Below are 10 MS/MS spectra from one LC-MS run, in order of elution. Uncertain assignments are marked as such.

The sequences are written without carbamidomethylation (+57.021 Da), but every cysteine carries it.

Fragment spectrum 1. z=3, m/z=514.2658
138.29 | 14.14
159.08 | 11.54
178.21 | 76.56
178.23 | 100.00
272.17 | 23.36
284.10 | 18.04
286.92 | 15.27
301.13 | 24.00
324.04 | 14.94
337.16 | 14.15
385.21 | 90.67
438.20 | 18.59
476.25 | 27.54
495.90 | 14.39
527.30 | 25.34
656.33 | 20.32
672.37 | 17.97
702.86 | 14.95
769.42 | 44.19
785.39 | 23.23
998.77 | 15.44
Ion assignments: 272.17 = y2+ +PR, 527.30 = b4+, 656.33 = b5+ +E, 785.39 = b6+ +E
Proposed peptide: RLQEEEQK[+114.0429]NPR, 0.90
Modified residues: a diglycine remnant of ubiquitin on K8
Elemental formula: C62H105N23O23
Explained intensity: 15%
Neutral mass: 1539.776 Da

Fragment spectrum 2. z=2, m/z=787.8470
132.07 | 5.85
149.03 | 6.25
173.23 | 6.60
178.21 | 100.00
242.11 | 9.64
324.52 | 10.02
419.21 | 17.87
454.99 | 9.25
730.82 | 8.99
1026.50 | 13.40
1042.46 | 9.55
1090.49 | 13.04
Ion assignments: 419.21 = y3+ +PM[+15.9949]R, 1090.49 = y8+, 242.11 = b2+ +[+42.0106]-AQ, 1042.46 = b8+, 1026.50 = y8-CH4SO+
Proposed peptide: [+42.0106]-AQDQGEK[+114.0429]ENPM[+15.9949]R, 0.90
Modified residues: acetylation on the N-terminus, a diglycine remnant of ubiquitin on K7 and oxidation on M11
Elemental formula: C61H99N21O26S
Explained intensity: 30%
Neutral mass: 1573.679 Da

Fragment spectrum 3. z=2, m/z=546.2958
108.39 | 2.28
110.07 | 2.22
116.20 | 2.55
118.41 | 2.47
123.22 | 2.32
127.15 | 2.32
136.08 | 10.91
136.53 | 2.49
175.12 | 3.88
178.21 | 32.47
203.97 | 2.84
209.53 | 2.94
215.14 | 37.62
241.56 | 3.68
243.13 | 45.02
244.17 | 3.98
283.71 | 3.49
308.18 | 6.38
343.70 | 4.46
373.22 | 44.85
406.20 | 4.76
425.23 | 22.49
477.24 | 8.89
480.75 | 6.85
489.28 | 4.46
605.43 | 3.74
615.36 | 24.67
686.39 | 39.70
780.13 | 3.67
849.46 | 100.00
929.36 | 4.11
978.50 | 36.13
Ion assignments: 175.12 = y1+ +R, 373.22 = y3+ +PT, 615.36 = y4+ +K[+114.0429], 308.18 = y4++, 686.39 = y5+ +A, 343.70 = y5++, 849.46 = y6+ +Y, 425.23 = y6++, 978.50 = y7+ +E, 243.13 = b2+ +IE, 406.20 = b3+ +Y, 480.75 = y7-H2O++, 215.14 = a2+, 136.08 = Imm-Y
Proposed peptide: IEYAK[+114.0429]PTR, 0.99
Modified residues: a diglycine remnant of ubiquitin on K5
Elemental formula: C48H78N14O15
Explained intensity: 81%
Neutral mass: 1090.577 Da

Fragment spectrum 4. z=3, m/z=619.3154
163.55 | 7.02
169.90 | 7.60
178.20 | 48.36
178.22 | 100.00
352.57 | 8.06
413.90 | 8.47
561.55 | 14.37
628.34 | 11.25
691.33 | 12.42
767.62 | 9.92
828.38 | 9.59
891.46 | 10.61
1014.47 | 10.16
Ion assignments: 691.33 = y7+, 828.38 = y8+ +H, 1014.47 = y9+ +W
Proposed peptide: LSSALQK[+114.0429]WHPSDSSAK, 0.60
Neutral mass: 1854.924 Da

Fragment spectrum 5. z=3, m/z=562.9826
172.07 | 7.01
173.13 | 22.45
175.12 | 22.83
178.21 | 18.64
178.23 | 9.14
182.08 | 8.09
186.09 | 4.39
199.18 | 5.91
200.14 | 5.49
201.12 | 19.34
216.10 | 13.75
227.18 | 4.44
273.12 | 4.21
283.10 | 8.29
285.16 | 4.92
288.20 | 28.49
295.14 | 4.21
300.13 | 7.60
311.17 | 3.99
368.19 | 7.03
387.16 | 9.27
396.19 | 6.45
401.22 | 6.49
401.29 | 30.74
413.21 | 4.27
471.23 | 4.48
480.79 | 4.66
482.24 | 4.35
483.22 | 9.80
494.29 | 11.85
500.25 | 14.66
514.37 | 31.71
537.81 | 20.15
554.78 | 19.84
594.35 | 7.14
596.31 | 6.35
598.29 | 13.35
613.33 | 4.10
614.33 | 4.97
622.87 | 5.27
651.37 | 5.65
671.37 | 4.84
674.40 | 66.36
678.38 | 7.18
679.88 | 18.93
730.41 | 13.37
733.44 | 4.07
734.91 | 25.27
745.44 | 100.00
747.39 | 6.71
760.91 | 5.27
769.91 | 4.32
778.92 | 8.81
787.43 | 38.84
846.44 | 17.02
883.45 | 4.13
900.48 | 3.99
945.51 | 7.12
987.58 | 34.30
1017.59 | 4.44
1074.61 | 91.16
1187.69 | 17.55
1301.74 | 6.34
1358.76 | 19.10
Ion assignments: 175.12 = y1+ +R, 288.20 = y2+ +L, 401.29 = y3+ +I, 514.37 = y4+ +L, 674.40 = y5+ +C, 745.44 = y6+ +A, 987.58 = y7+ +K[+114.0429], 494.29 = y7++, 1074.61 = y8+ +S, 537.81 = y8++, 1187.69 = y9+ +I, 594.35 = y9++, 1301.74 = y10+ +N, 651.37 = y10++, 1358.76 = y11+ +G, 679.88 = y11++, 787.43 = y13++ +SQ, 201.12 = b2+ +IS, 500.25 = b5+ +QGN, 613.33 = b6+ +I, 671.37 = y11-NH3++, 734.91 = y12-H2O++, 778.92 = y13-NH3++, 311.17 = b3-H2O+, 368.19 = b4-H2O+, 482.24 = b5-H2O+, 483.22 = b5-NH3+, 596.31 = b6-NH3+, 173.13 = a2+, 172.07 = int. GN, 186.09 = int. QG, 199.18 = int. LI-CO, 216.10 = int. SQ, 227.18 = int. LI, 273.12 = int. SQG, 285.16 = int. GNI, 300.13 = int. QGN, 387.16 = int. SQGN, 401.22 = int. SK[+114.0429]A, 413.21 = int. QGNI
Proposed peptide: ISQGNISK[+114.0429]ACLILR, 0.99
Modified residues: a diglycine remnant of ubiquitin on K8
Elemental formula: C71H127N23O22S
Explained intensity: 80%
Neutral mass: 1685.926 Da

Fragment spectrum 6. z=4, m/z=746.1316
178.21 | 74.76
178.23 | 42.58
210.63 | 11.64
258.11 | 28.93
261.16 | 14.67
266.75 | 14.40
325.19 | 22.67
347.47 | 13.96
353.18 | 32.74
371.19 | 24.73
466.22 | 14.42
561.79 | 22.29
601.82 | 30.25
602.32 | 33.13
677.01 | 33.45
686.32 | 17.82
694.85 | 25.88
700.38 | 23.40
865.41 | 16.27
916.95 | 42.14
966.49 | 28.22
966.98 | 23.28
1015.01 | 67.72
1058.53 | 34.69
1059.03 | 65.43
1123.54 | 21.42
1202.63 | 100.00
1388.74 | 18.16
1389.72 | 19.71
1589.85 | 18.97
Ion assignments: 261.16 = y2+ +NK, 700.38 = y6+, 1202.63 = y9+ +PYK[+114.0429], 601.82 = y9++, 694.85 = y10++ +W, 916.95 = y14++, 966.49 = y15++ +V, 1015.01 = y16++ +P, 677.01 = y16+++, 1058.53 = y17++ +S, 258.11 = b2+ +EQ, 371.19 = b3+ +I, 353.18 = b3-H2O+, 602.32 = y9++ M+1, 1059.03 = y17++ M+1
Proposed peptide: EQIVGPLESPVEDSLWPYK[+114.0429]GRPENK, 0.90
Modified residues: a diglycine remnant of ubiquitin on K19
Elemental formula: C133H205N35O43
Explained intensity: 62%
Neutral mass: 2980.497 Da

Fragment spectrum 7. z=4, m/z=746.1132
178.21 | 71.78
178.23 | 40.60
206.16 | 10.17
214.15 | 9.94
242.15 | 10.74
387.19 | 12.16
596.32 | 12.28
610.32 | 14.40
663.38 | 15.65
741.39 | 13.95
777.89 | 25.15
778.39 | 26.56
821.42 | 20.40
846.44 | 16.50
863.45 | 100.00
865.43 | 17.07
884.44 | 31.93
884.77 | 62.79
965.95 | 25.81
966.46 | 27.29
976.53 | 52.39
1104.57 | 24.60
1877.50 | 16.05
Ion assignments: 663.38 = y5+, 777.89 = y12++, 821.42 = y13++ +S, 965.95 = y15++ +EC, 778.39 = y12++ M+1
Proposed peptide: DSK[+114.0429]PPGNLKECSPWMSDFKVEFLR, 0.30 / DSKPPGNLK[+114.0429]ECSPWMSDFKVEFLR, 0.30
Localization is not certain.
Neutral mass: 2980.424 Da

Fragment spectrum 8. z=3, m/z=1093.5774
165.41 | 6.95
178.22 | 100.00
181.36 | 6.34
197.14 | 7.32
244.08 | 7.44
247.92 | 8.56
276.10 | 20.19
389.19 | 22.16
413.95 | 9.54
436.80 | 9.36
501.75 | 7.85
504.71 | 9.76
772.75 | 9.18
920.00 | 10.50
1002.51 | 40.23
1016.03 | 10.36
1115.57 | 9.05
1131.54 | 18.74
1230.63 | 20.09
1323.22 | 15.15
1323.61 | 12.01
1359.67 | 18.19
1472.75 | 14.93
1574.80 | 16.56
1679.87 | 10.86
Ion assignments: 1002.51 = y9+, 501.75 = y9++, 1131.54 = y10+ +E, 1230.63 = y11+ +V, 1359.67 = y12+ +E, 1472.75 = y13+ +L, 389.19 = int. M[+15.9949]QI
Proposed peptide: GGM[+15.9949]QIFVKTLTGK[+114.0429]TITLEVEPSDTIENVK, 0.30 / GGM[+15.9949]QIFVK[+114.0429]TLTGKTITLEVEPSDTIENVK, 0.30
Localization is not certain.
Neutral mass: 3277.710 Da

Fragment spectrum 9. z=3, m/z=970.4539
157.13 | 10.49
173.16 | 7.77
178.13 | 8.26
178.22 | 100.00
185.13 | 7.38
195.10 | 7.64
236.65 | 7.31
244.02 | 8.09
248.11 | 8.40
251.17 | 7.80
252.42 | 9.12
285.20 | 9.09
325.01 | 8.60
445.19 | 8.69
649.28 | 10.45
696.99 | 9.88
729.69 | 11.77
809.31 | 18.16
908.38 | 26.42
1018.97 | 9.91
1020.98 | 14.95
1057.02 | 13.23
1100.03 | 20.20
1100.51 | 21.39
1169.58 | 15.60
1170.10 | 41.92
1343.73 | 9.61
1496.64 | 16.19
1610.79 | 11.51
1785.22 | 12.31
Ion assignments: 649.28 = y6+, 809.31 = y7+ +C, 908.38 = y8+ +V, 1496.64 = y12+, 1020.98 = y17++, 1100.03 = y19++ +SA, 185.13 = b2+ +AL, 157.13 = a2+
Proposed peptide: ALYDTFSAFGNILSCK[+114.0429]VVCDENGSK, 0.90
Modified residues: a diglycine remnant of ubiquitin on K16
Elemental formula: C125H193N33O43S2
Explained intensity: 26%
Neutral mass: 2908.340 Da

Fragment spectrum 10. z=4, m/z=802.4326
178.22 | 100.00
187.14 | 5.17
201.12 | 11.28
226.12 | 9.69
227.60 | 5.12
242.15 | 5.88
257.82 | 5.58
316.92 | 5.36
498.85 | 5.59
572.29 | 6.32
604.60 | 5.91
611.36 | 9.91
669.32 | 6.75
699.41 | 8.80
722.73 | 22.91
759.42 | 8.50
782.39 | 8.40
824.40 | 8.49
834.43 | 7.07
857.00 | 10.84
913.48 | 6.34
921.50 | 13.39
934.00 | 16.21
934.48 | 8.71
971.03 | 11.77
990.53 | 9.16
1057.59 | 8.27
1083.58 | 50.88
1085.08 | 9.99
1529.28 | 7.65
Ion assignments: 611.36 = y5+, 1057.59 = y8+ +GK[+114.0429]F, 699.41 = y11++ +LNL, 921.50 = y15++, 971.03 = y16++ +V, 1083.58 = y18++ +PQ, 722.73 = y18+++, 669.32 = b6-H2O+, 782.39 = b7-H2O+, 201.12 = a2+
Proposed peptide: EVEEISLLQPQVEESVLNLGK[+114.0429]FHSIVR, 0.90
Modified residues: a diglycine remnant of ubiquitin on K21
Elemental formula: C142H232N38O46
Explained intensity: 38%
Neutral mass: 3205.701 Da

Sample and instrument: Organism: Homo sapiens. The sample: strain: HEK293T; material: cells; genotype: mysterin RZ finger mutant (H4509A) overexpression; extract: K-ε-GG ubiquitin remnant peptide enrichment. Digested with trypsin. Precursors were fragmented using HCD; instrument: Orbitrap Fusion Lumos.